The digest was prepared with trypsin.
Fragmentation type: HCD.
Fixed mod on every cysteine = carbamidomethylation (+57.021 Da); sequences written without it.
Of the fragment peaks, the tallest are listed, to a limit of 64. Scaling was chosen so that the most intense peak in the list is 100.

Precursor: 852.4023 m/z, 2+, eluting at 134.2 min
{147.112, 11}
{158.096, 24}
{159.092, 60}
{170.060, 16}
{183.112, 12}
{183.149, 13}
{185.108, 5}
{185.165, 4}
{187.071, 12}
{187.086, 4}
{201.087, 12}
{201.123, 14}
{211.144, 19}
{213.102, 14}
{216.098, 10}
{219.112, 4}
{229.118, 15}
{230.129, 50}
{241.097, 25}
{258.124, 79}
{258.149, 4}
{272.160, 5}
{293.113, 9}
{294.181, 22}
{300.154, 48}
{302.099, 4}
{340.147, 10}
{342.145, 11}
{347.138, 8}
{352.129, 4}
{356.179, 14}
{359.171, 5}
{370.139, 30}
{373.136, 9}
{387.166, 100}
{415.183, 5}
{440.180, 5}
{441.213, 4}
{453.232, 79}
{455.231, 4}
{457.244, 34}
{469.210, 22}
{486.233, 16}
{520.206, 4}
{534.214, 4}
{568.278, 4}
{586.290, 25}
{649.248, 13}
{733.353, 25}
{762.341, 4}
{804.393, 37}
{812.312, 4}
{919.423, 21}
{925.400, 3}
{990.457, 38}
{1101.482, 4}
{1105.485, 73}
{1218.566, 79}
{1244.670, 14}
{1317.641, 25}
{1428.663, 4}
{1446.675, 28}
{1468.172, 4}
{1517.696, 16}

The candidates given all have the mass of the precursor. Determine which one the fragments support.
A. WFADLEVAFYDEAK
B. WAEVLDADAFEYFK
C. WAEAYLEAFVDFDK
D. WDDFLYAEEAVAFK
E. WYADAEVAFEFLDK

B, namely WAEVLDADAFEYFK.

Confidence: 0.99
Fragment annotation:
147.112 → y1+
159.092 → imm(W)
187.071 → internal-DA
201.087 → internal-AE
201.123 → internal-EV-CO
219.112 → internal-AF
229.118 → internal-EV
230.129 → a2+
258.124 → b2+
293.113 → internal-EY
294.181 → y2+
300.154 → internal-AEV
302.099 → internal-DAD
359.171 → a3+
373.136 → internal-DADA
387.166 → b3+
415.183 → internal-LDAD
440.180 → internal-FEY
457.244 → y3+
486.233 → b4+
568.278 → y4-H2O+
586.290 → y4+
733.353 → y5+
804.393 → y6+
919.423 → y7+
990.457 → y8+
1105.485 → y9+
1218.566 → y10+
1317.641 → y11+
1428.663 → y12-H2O+
1446.675 → y12+